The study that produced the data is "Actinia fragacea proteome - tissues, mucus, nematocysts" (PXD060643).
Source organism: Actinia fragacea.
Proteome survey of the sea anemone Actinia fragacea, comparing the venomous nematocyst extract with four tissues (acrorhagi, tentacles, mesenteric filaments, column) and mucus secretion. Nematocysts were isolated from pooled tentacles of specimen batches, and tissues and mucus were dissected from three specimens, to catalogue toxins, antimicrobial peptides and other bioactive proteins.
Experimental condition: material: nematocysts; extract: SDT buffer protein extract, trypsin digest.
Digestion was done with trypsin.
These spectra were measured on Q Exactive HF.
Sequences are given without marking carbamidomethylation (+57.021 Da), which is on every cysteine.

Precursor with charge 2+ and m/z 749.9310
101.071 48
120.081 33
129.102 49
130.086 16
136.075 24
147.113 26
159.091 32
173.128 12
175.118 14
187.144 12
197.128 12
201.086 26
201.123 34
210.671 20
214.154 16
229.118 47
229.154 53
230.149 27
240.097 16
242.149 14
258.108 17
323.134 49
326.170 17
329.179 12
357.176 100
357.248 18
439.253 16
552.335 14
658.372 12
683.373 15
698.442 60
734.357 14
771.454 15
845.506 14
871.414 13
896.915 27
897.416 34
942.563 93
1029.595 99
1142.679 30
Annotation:
357.176 → b3
1029.595 → y9
942.563 → y8
698.442 → y6
129.102 → y1-H2O
101.071 → imm. Q
229.118 → b2
201.123 → a2
120.081 → imm. F
1142.679 → y10
147.113 → y1
258.108 → internal-EQ
326.170 → internal-PLD
214.154 → internal-QI-CO
130.086 → y1-NH3
240.097 → internal-EQ-H2O
439.253 → internal-PLDL
683.373 → internal-PFPLDL
242.149 → internal-QI
552.335 → internal-PLDLI
845.506 → y7
329.179 → a3
Possible sequences:
1. VEQISPFPLDLIK	secure, 99%
Modified residues: none; Formula: C71H115N15O20; Calculated mass: 1497.8443 Da; Mass error: +2.1 ppm; Source protein: 2-oxoglutarate dehydrogenase, mitochondrial (LOC116302567, A0A6P8ILR2); Position in protein: 916-928; Observed mass: 1497.847 Da